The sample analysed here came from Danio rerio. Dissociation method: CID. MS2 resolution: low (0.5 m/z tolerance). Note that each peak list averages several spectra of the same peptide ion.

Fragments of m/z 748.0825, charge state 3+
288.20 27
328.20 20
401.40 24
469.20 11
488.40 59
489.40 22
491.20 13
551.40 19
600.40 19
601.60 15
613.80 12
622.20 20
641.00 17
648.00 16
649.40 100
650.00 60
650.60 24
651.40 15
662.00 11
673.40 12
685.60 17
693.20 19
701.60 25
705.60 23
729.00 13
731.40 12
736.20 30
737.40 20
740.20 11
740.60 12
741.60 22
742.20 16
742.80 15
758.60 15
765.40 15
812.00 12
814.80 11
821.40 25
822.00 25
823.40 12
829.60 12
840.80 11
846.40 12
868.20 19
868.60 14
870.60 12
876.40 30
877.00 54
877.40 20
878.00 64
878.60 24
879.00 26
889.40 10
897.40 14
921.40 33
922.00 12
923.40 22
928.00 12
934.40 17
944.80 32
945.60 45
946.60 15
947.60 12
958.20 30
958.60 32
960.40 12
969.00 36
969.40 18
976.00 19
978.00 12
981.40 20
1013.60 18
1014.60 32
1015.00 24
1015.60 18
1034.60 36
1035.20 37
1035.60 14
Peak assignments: y2 288.20; y3 401.40; y4 488.40; y7 829.60; y10 2+ 551.40; y12 2+ 649.40; y16 2+ 876.40; y17 2+ 958.20; y18 2+ 1014.60; b3 328.20; b8 945.60; b15 2+ 821.40; b16 2+ 878.00; b17 2+ 921.40; b18 2+ 978.00; b19 2+ 1034.60; b18-H2O 2+ 969.00; y4 iso1 489.40; b8 iso1 946.60
Possible identities:
  TLLYPEDIPVGSQDLLSLLR [99%]
Modifications: none | Theoretical neutral mass: 2241.2256 Da | Intensity explained: 37% | Residues whose order the peaks leave open: T1-L2, P5-I8, P9-V10, G11-Q13, D14-L15